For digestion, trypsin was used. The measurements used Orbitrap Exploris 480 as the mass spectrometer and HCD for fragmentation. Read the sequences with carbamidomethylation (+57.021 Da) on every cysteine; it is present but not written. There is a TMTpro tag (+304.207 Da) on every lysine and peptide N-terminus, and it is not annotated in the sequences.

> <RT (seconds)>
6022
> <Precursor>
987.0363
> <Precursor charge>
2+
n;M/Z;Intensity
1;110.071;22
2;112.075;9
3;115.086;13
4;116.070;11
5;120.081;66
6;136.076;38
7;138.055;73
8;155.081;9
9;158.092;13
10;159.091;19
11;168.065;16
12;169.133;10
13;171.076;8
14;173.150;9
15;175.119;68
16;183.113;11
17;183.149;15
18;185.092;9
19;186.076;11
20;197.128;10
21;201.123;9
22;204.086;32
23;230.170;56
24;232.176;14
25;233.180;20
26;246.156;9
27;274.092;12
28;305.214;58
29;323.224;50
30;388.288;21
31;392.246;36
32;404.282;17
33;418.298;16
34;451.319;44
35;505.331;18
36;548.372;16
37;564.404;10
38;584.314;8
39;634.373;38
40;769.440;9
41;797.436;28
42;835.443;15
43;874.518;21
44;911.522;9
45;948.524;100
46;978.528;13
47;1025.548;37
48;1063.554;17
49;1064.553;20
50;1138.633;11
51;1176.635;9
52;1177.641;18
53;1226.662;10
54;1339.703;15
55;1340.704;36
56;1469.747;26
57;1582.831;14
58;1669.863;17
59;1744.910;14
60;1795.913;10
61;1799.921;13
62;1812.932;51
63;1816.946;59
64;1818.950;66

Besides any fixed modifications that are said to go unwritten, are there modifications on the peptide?
No, there is none to report.

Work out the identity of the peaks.
y1 175.119, y2 246.156, y7 835.443, y8 948.524, y9 1063.554, y10 1176.635, y11 1339.703, b1 392.246, b2 505.331, b3 634.373, b4 797.436, b6 1025.548, b7 1138.633, y1-NH3 158.092, y5-NH3 584.314, b10-NH3 1469.747, a4 769.440, precursor-NH3++ 978.528, F immonium 120.081, Y immonium 136.076, tag ion 305.214, y9 iso1 1064.553

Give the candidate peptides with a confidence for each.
{"SLEYLDLSFNQIAR": "very strong, 99%"}

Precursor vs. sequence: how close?
The calculated m/z is 987.0368, so the error is -0.5 ppm.

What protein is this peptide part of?
Lumican (LUM, P51884), residues 185 to 198.